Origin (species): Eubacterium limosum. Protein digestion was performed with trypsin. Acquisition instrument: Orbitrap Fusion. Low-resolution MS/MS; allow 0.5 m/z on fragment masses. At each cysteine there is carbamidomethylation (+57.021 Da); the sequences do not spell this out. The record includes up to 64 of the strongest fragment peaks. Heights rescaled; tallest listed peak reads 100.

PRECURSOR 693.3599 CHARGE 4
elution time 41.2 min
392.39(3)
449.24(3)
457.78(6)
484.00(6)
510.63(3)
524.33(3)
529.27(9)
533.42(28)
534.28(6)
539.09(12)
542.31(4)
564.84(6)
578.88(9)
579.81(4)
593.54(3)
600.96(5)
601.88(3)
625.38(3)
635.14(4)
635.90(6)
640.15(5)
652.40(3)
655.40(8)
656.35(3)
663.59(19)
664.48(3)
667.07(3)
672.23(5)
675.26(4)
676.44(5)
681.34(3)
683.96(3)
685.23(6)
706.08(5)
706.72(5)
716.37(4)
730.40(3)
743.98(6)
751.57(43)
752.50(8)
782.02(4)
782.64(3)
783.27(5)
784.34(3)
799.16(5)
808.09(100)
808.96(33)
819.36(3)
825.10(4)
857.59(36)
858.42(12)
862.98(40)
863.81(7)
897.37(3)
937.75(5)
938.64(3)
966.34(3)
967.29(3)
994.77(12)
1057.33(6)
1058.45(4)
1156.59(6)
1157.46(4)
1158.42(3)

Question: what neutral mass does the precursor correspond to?
2769.410 Da, i.e. (m/z − 1.00728) × 4.

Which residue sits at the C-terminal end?
K = lysine.

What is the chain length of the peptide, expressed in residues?
Residue count: 24.

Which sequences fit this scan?
AILEDIQNCVLDGELDEIKDLVQK
P(correct): 0.99

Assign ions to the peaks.
m/z 730.40: y6
m/z 751.57: y13(2+)
m/z 808.09: y14(2+)
m/z 539.09: y14(3+)
m/z 857.59: y15(2+)
m/z 994.77: y17(2+)
m/z 663.59: y17(3+)
m/z 862.98: y22(3+)
m/z 542.31: b5
m/z 655.40: b6
m/z 897.37: b8
m/z 529.27: b9(2+)
m/z 1156.59: b10
m/z 578.88: b10(2+)
m/z 524.33: b5-18
m/z 533.42: y14-18(3+) or y14-17(3+)
m/z 656.35: b6 13C
m/z 1157.46: b10 13C

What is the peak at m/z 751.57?
m/z 751.57 is assigned as y13(2+), that is, the last 13 residues (DGELDEIKDLVQK), charge 2+.

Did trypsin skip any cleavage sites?
Cleavage was missed after K19, for a total of 1.

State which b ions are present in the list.
b5, b6, b8, b9 and b10.